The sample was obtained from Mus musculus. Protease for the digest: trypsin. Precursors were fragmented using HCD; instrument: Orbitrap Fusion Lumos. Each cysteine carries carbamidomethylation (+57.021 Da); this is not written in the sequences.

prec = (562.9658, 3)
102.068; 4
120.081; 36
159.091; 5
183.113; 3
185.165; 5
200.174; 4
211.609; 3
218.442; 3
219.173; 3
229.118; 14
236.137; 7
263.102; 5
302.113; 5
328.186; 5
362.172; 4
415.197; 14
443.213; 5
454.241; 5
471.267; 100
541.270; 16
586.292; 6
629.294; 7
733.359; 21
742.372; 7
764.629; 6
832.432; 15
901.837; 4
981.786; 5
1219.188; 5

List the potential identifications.
IDVIDWLVFDPAQR (confidence 99%)

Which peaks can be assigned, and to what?
| m/z | ion |
|---|---|
| 471.267 | y4 |
| 236.137 | y4 2+ |
| 586.292 | y5 |
| 733.359 | y6 |
| 832.432 | y7 |
| 229.118 | b2 |
| 328.186 | b3 |
| 742.372 | b6 |
| 454.241 | y4-NH3 |
| 263.102 | int(FD) |
| 302.113 | int(DW) |
| 362.172 | int(VFD) |
| 415.197 | int(IDW) |
| 443.213 | int(DVID) |
| 120.081 | immonium F |
| 159.091 | immonium W |

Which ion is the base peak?
The ion observed at m/z 471.267 is y4. It represents the last 4 residues (PAQR), charge 1+.